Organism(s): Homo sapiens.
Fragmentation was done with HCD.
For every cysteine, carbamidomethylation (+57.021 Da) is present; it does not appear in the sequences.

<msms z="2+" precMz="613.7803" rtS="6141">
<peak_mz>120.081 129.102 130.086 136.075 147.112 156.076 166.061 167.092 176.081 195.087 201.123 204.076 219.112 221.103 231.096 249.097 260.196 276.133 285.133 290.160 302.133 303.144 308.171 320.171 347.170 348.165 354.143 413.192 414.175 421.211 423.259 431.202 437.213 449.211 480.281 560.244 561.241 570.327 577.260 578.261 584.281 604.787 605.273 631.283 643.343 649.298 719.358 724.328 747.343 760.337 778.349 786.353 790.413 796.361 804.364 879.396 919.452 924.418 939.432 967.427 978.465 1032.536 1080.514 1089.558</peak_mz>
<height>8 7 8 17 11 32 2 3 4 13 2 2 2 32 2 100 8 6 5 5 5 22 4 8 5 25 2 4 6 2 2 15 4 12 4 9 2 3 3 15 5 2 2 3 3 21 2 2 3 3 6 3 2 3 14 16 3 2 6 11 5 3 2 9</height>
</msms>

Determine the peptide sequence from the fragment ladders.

The uncharged mass of the precursor at m/z 613.7803 (2+) is 1225.546 Da.

Stepping through the y ions from the C-terminus, beginning from water plus a proton (19.018):
y1 156.076: +137.058 = H
y2 303.144: +147.068 = F
y3 431.202: +128.058 = Q
y 778.349: +347.147 = unidentified residues
y 879.396: +101.047 = T
y 978.465: +99.069 = V
From the end of the y ladder to the whole peptide (MH+): 248.09 = a mass that would fit M(+15.99) + T

b ions: N-terminus first, starting mass one proton (1.007):
b2 249.097: +248.090 = a mass that would fit M(+15.99) + T
b3 348.165: +99.068 = V
b4 449.211: +101.046 = T
b6 649.298: +200.087 = a mass that would fit A + E
b7 796.361: +147.063 = F
b8 924.418: +128.057 = Q
Step from the last b ion to MH+ less water: 284.12 = a mass that would fit F + H

These singly charged ions give only part of the sequence: <gap 248.090>VT<gap 200.087>FQFH.

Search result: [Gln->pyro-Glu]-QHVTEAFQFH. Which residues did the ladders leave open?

248.090 = [Gln->pyro-Glu]-QH (calculated 248.091)
200.087 = EA (calculated 200.080)
Peptide mass: 1225.552 Da (calculated).

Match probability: 0.99
Identified fragments:
249.097  b2
221.103  a2
156.076  y1
348.165  b3
303.144  y2
649.298  b6
879.396  y7
431.202  y3
449.211  b4
560.244  b5-H2O
320.171  a3
120.081  F immonium
414.175  y3-NH3
778.349  y6
276.133  FQ internal
285.133  y2-H2O
302.133  TEA internal
978.465  y8
347.170  AFQ internal
413.192  y3-H2O
631.283  b6-H2O
760.337  y6-H2O
796.361  b7
924.418  b8
605.273  precursor-NH3++
201.123  VT internal
231.096  TE internal
219.112  AF internal
Further peaks fit a co-eluting peptide: HGLEFYGYIK (2+), giving y1 147.112, b2 195.087, y2 260.196, b3 308.171, y3 423.259, b4 437.213, y4 480.281, b5 584.281, y5 643.343, b6 747.343, y6 790.413, b7 804.364, y7 919.452, b8 967.427, y8 1032.536, b9 1080.514, y9 1089.558